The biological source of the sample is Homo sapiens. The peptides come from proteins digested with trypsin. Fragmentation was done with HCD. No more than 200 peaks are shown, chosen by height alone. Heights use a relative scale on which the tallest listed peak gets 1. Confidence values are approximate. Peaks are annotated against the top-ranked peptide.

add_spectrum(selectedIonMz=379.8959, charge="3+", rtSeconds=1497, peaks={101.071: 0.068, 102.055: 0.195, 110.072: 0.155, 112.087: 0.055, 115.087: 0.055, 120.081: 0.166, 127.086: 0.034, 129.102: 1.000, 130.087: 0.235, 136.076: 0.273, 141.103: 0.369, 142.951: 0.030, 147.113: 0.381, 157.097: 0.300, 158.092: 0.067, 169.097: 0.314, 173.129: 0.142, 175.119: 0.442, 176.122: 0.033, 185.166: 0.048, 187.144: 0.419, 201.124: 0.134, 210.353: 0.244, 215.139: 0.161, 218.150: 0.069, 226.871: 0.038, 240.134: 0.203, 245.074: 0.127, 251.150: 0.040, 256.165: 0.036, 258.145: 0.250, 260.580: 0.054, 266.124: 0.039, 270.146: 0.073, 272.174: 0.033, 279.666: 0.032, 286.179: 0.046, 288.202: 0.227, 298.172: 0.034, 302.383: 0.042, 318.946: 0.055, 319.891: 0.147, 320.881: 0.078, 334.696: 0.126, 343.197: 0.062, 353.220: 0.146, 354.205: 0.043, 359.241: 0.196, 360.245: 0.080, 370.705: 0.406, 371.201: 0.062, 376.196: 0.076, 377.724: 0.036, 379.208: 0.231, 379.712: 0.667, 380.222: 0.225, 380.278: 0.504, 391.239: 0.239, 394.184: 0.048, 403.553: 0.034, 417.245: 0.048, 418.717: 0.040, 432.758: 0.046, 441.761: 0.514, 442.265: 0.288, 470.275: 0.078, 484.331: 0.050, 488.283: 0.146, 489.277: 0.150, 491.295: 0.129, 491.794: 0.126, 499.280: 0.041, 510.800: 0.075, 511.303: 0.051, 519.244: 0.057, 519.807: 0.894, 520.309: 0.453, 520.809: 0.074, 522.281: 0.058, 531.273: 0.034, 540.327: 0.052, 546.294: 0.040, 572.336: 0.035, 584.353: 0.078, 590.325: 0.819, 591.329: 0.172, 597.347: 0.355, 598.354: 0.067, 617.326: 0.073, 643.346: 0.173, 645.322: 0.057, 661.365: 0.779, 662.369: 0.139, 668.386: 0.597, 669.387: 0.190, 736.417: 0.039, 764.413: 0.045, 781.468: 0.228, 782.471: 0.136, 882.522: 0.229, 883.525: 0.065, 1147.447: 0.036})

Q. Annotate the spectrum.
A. imm(Q) (101.07) | imm(H) (110.07) | a2 (129.10) | y1-NH3 (130.09) | y1 (147.11) | b2 (157.10) | int. GVT-H2O (240.13) | b3 (256.17) | int. GVT (258.15) | int. AGH (266.12) | int. TLA (286.18) | y6^2 (334.70) | int. TLAG (343.20) | int. LAGH (379.21) | y7^2 (391.24) | int. AGHQ (394.18) | y8-H2O^2 (432.76) | y8^2 (441.76) | y8^2 iso1 (442.27) | y9^2 (491.30) | y9^2 iso1 (491.79) | y10-H2O^2 (510.80) | y10-H2O^2 iso1 (511.30) | y10^2 (519.81) | y10^2 iso1 (520.31) | y10^2 iso2 (520.81) | y4 (540.33) | y5 (597.35) | y5 iso1 (598.35) | y6 (668.39) | y6 iso1 (669.39) | y7 (781.47) | y7 iso1 (782.47) | y8 (882.52) | y8 iso1 (883.53)

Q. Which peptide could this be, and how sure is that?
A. {"VGVTLAGHQKK": "near certain, 99%"}

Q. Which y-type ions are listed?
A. y1, y4, y5, y6, y7, y8, y9 and y10.

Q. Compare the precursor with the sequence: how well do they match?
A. The mass error is -0.6 ppm, as the calculated m/z is 379.8961.

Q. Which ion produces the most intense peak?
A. It is a2 at m/z 129.102: the first 2 residues (VG), charge 1+, minus CO.

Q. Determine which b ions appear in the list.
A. b2 and b3.